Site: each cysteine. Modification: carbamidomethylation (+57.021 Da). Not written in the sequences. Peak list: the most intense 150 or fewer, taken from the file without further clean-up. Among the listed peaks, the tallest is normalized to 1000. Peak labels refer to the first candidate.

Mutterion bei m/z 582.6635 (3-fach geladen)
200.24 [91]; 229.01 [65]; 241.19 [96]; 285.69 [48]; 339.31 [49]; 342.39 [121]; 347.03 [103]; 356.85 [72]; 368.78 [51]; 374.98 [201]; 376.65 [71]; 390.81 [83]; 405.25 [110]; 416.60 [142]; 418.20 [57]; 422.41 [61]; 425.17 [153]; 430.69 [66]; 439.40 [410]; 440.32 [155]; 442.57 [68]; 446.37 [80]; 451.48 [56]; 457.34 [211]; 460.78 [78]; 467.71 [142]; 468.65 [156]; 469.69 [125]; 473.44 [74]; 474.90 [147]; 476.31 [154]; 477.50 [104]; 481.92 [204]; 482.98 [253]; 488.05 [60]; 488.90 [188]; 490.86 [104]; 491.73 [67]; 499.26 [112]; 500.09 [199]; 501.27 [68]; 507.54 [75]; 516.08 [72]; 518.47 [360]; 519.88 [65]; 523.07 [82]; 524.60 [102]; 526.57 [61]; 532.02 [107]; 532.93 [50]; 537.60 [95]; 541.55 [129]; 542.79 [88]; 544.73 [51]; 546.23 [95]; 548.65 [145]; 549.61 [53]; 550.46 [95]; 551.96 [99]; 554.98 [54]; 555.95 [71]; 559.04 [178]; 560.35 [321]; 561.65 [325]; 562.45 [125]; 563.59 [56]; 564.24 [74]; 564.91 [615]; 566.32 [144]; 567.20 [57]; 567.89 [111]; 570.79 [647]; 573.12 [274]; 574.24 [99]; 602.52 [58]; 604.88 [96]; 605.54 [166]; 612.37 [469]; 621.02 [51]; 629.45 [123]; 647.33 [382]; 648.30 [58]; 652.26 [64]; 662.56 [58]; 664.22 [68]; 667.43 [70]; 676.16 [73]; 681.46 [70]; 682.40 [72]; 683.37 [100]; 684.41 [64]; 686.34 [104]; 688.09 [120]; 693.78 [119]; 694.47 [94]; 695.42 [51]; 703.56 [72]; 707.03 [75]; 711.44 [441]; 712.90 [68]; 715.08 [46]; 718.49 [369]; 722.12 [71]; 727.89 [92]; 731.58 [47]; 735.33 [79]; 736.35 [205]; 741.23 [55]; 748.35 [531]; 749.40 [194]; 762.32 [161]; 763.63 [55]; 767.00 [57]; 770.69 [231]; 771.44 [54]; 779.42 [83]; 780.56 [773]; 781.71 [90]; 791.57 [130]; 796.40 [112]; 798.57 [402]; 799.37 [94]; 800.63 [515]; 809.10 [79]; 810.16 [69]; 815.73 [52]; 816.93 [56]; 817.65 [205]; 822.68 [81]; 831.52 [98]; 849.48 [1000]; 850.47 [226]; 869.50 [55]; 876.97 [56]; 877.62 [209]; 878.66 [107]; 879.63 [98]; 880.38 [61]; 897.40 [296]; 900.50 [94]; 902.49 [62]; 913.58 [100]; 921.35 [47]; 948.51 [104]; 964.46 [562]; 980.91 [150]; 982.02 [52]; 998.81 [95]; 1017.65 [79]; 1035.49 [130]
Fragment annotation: y8^2+ at 425.17, y9^2+ at 474.90, b4 at 499.26, b9^2+ at 500.09, y10^2+ at 518.47, b10^2+ at 550.46, y5 at 560.35, y11^2+ at 567.89, b5 at 612.37, y6 at 647.33, y6 isotope at 648.30, b13^2+ at 686.34, b6 at 711.44, y7 at 748.35, y7 isotope at 749.40, b7 at 798.57, b7 isotope at 799.37, b15^2+ at 800.63, y8 at 849.48, y8 isotope at 850.47, y9 at 948.51, y10 at 1035.49
Sequence: QRVDIVSVTTSGKVEK
Confidence: 99%
Theoretical neutral mass: 1744.9683 Da
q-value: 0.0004
Protein match: Flagellar hook-associated protein 1 (flgK, A0A5D0WP00)
Location: 40-55
Protein's organism: Acetobacterium wieringae
Observed mass: 1744.969 Da

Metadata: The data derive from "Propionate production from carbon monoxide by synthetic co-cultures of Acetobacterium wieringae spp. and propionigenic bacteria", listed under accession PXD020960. The study's record names Acetobacterium wieringae and Anaerotignum neopropionicum DSM 3847. Sample conditions: strain: Acetobacterium wieringae strain JM + Anaerotignum neopropionicum DSM 3847; material: cell pellet; treatment: carbon monoxide with 20 mM acetate; medium: basal medium with 1 mM formate, 0.1 g/L yeast extract, 20 mM acetate, CO/N2/CO2 (50:30:20) headspace; time: day 4; extract: SDS lysate, in-gel trypsin digest; fraction: gel slice 2. Protein cleavage by trypsin. How were the spectra acquired? On LTQ Orbitrap, using CID. Fragment masses are of low resolution, good to about 0.5 m/z.